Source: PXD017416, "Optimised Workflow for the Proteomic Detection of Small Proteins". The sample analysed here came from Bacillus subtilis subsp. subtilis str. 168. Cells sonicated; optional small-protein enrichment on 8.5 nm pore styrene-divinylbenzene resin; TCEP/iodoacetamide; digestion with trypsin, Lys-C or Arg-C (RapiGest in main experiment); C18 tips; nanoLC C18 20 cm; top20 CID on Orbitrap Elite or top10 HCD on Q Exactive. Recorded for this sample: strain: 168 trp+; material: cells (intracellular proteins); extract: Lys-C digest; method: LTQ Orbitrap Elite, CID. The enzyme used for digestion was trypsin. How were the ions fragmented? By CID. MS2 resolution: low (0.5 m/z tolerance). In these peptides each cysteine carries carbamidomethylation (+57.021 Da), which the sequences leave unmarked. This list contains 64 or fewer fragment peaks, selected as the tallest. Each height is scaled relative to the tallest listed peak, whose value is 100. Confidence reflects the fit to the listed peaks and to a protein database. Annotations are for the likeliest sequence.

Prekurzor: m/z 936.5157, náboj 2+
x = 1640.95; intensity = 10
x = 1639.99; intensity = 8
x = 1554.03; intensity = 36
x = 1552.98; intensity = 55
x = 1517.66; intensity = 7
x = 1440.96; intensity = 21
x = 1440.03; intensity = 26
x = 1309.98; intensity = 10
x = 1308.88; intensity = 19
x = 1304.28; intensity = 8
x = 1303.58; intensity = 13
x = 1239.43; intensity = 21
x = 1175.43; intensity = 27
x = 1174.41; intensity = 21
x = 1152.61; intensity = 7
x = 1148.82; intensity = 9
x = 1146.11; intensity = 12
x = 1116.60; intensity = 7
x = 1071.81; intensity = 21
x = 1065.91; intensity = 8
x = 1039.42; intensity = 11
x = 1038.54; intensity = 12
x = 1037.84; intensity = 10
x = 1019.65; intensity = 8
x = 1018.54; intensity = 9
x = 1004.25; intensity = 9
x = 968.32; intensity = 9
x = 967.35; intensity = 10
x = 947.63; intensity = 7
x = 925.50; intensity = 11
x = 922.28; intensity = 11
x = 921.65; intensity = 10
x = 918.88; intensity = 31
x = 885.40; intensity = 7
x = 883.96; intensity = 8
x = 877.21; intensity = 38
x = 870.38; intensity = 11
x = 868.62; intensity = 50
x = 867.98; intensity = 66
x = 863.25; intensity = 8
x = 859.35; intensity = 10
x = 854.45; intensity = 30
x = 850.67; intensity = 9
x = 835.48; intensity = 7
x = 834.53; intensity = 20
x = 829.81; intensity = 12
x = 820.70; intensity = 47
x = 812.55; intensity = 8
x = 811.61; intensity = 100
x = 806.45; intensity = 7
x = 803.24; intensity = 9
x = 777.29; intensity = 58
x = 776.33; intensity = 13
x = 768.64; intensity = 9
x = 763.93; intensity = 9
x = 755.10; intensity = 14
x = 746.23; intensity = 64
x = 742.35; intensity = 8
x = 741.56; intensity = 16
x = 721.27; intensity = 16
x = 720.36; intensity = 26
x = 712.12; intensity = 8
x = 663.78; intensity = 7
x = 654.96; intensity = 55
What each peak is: {"720.36": "y6", "834.53": "y7 +N", "947.63": "y8 +L", "1018.54": "y9 +A", "741.56": "b7", "854.45": "b8 +L", "925.50": "b9 +A", "1038.54": "b10 +L", "1152.61": "b11 +N", "1308.88": "b12 +R", "654.96": "b12^2", "1440.03": "b13 +M", "1552.98": "b14 +L", "777.29": "b14^2", "1639.99": "b15 +S", "820.70": "b15^2", "877.21": "b16^2 +I", "835.48": "y7 13C", "1019.65": "y9 13C", "1309.98": "b12 13C", "1440.96": "b13 13C", "1554.03": "b14 13C", "1640.95": "b15 13C"}
Ranking:
1. AIQEDALLALNRMLSIT - 99%
Chemical formula: C81H142N22O26S
Calculated mass: 1871.0186 Da
Precursor error: -1.0 ppm
Share of listed intensity explained: 43%
Protein: Quinolinate synthase (nadA, Q9KWZ1)
Location: 352-368
Protein's organism: Bacillus subtilis
Order taken from the database: A1-L7